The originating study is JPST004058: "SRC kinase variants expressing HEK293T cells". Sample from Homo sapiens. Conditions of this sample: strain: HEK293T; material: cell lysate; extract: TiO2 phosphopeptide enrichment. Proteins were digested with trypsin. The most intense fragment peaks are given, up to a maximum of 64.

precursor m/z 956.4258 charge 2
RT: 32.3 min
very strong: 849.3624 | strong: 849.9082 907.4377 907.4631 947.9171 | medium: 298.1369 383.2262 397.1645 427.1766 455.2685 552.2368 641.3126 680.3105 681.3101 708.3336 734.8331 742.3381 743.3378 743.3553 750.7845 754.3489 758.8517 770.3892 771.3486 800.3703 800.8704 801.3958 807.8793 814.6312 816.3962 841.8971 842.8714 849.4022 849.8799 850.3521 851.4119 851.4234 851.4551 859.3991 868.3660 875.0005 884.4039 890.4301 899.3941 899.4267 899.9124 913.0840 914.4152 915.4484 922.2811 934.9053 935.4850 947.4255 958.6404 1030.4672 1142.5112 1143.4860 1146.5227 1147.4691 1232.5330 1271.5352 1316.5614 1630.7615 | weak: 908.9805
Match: LTPAEEENNSFQRLS[+79.9663]P (99%)
Mods: phosphorylation on S15
Theoretical neutral mass: 1910.8411 Da
Precursor error: -2.1 ppm
Bonds covered: 8 of 15
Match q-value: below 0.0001
From protein: Metaxin-3 (MTX3, Q5HYI7)
Protein's organism: Homo sapiens
Measured neutral mass: 1910.837 Da
Residues whose order the peaks leave open: L1-T2, P3-A4, S10-F11, Q12-R13, L14-P16
Ion assignments: 680.3105: y5, 914.4152: y7, 1142.5112: y9, 1271.5352: y10, 849.3624: y14^2, 383.2262: b4, 641.3126: b6, 884.4039: b8, 1232.5330: b11, 758.8517: b13^2, 800.3703: y14-98^2, 849.9082: b15-98^2, 907.4377: parent-98^2, 947.4255: parent-18^2, 947.9171: parent-17^2, 298.1369: internal PAE, 800.8704: y14-98^2 13C